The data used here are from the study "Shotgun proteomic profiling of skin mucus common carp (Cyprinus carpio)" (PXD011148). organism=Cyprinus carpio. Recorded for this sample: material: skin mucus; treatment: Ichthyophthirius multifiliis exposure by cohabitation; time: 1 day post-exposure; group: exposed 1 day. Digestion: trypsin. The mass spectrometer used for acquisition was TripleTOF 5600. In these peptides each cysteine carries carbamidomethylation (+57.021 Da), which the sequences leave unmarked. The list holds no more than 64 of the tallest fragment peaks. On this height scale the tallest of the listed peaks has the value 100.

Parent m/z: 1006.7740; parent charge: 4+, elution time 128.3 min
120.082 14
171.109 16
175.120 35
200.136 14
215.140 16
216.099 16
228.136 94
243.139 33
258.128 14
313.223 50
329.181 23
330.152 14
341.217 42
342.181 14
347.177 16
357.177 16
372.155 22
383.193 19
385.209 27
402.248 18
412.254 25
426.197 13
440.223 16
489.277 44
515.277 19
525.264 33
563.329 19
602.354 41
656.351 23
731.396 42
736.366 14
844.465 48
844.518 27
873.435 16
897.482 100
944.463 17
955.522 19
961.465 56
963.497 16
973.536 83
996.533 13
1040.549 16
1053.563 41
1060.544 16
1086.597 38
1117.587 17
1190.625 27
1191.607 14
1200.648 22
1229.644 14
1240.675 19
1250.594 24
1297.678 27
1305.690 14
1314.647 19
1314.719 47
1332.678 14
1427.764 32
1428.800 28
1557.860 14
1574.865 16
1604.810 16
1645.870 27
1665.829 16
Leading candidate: SALEGTLGETESRYSVQLSQLQAFINNLELELSQVR via the M+1 peak
Estimated probability: 90%
Modified residues: none
Monoisotopic mass: 4022.0597 Da
Share of listed intensity explained: 43%
Bonds covered: 14 of 35
Residues the ladder does not order: S1-L18, S19-Q22, Q34-V35
What each peak is: 973.536 [y8+] | 961.465 [b18++] | 844.465 [y7+] | 1314.719 [y11+] | 489.277 [y4+] | 731.396 [y6+] | 341.217 [internal VQL] | 602.354 [y5+] | 1086.597 [y9+] | 175.120 [y1+] | 1427.764 [y12+] | 1645.870 [y14+] | 385.209 [y3-NH3+] | 1297.678 [y11-NH3+] | 329.181 [internal QLS] | 1200.648 [y10+] | 383.193 [b4-H2O+] | 955.522 [y8-H2O+] | 402.248 [y3+] | 440.223 [b5-H2O+] | 1574.865 [y13+] | 120.082 [immonium F]